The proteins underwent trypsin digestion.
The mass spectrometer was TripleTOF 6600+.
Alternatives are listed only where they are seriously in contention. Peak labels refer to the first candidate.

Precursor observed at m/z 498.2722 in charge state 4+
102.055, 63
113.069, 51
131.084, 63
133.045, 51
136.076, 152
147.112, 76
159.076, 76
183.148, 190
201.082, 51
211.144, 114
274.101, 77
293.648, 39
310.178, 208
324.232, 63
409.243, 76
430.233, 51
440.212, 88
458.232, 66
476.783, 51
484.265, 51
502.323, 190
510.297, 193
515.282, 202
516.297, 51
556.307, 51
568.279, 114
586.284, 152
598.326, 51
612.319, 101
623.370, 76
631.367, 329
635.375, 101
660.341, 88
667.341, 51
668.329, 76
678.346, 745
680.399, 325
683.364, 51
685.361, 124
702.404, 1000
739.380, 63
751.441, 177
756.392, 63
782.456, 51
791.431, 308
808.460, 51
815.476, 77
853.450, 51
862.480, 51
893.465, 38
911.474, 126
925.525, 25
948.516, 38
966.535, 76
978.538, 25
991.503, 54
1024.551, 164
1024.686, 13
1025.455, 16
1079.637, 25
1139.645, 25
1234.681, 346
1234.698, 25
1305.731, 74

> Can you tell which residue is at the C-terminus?
Lysine (K).

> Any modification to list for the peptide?
Yes, it is modified: carbamidomethylation on C12.

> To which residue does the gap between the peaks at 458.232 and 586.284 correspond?
The interval measures 128.052 and matches glutamine (Q), residue mass 128.059.

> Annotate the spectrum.
1234.681 = y11, 680.399 = y6, 310.178 = y2, 510.297 = y4, 183.148 = int PI-CO, 751.441 = y7, 1024.551 = y9, 136.076 = immonium Y, 586.284 = b6, 911.474 = y8, 685.361 = b7, 211.144 = int PI, 568.279 = b6-H2O, 612.319 = int PILC(cam)AG, 440.212 = b5-H2O, 274.101 = b3, 147.112 = y1, 159.076 = b2, 409.243 = y3, 623.370 = y5, 668.329 = b7-NH3, 966.535 = b10, 1305.731 = y12, 458.232 = b5, 131.084 = a2, 324.232 = int PIL, 756.392 = b8, 133.045 = immonium C(cam), 430.233 = a5, 484.265 = int PILC(cam), 667.341 = b7-H2O, 853.450 = b9, 893.465 = y8-H2O, 948.516 = b10-H2O

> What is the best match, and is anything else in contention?
GTDLAQVAPILC(cam)AGITVYK
Conf.: confident
Lower-ranked matches: none
Likely also present: KSLADYIAELELK [z=3] - 502.323 = y4, 515.282 = b5, 631.367 = y5, 678.346 = b6, 702.404 = y6, 791.431 = b7